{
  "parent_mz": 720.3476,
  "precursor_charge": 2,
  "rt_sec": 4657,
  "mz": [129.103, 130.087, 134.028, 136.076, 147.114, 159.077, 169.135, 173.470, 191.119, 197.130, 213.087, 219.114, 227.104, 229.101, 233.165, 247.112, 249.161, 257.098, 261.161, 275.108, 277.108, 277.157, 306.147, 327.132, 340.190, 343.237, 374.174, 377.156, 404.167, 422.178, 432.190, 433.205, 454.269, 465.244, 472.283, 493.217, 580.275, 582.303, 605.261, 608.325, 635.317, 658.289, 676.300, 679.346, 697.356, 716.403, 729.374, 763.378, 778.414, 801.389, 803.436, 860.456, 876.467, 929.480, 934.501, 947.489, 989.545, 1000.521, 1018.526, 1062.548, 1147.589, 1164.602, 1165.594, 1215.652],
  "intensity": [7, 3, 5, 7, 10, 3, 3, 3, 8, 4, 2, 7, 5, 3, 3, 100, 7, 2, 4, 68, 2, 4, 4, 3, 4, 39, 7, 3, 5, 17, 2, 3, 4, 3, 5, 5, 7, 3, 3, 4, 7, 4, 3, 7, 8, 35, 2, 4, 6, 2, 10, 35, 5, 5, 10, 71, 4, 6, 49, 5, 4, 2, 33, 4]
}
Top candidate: C[Carboxymethyl]LFASGSPFEPVK (0.99)
Formula: C66H98N14O20S
Backbone bonds with an ion: 9 of 12
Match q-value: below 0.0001
Species: Mus musculus
Interpreted peaks: y1-H2O = 129.10 | y1-NH3 = 130.09 | a1 = 134.03 | y1 = 147.11 | int AS = 159.08 | int PV-CO = 169.14 | int FA-CO = 191.12 | int PV = 197.13 | int FA = 219.11 | int EP = 227.10 | int LF-CO = 233.17 | a2 = 247.11 | b2-H2O = 257.10 | int LF = 261.16 | b2 = 275.11 | int FAS = 306.15 | y3 = 343.24 | int PFE = 374.17 | b3-H2O = 404.17 | b3 = 422.18 | y4-H2O = 454.27 | y9-H2O++ = 465.24 | y4 = 472.28 | b4 = 493.22 | y6 = 716.40 | y7 = 803.44 | y8 = 860.46 | y9-H2O = 929.48 | y9 = 947.49 | y10-H2O = 1000.52 | y10 = 1018.53 | y11-H2O = 1147.59 | y11 = 1165.59

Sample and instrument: Sample source (organism): Mus musculus. The proteins had been digested by trypsin. What were the spectra measured on? Orbitrap Fusion.